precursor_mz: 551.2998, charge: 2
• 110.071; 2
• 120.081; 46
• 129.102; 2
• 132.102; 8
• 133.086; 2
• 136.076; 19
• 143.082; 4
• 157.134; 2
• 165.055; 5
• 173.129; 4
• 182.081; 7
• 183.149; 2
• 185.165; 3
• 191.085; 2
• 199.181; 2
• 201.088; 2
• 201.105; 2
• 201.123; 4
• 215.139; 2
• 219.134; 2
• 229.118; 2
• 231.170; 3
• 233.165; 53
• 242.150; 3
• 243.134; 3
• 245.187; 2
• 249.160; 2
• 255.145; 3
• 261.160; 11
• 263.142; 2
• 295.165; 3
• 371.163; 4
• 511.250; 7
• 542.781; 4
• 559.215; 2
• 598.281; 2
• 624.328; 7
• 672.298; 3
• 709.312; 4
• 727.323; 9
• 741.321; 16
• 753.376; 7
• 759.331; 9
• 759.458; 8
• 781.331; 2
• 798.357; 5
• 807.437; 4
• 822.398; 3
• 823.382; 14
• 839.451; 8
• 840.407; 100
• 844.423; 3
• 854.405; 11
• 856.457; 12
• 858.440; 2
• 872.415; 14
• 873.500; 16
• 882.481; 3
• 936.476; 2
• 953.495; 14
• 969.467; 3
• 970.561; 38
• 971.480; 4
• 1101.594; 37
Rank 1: MPNGLRGLML (95%)
Chemical formula: C47H84N14O12S2
Monoisotopic mass: 1100.5835 Da
Bonds covered: 5 of 9
Precursor neutral mass: 1100.585 Da
Order not shown by the fragments: G4-L8
What each peak is:
ion	m/z
y1	132.102
a2	201.105
y2	263.142
parent-NH3 2+	542.781
y7	759.458
b8	839.451
y8	873.500
y9	970.561
parent	1101.594

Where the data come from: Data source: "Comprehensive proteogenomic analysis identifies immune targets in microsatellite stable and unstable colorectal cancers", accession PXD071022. The biological source of the sample is Homo sapiens. Sample conditions: material: primary tumor tissue (colon); clinical group: colorectal adenocarcinoma; extract: HLA class I peptides (W6/32 immunoprecipitation). Note that the peptides were measured with no protease digestion. Data were collected on Orbitrap Ascend.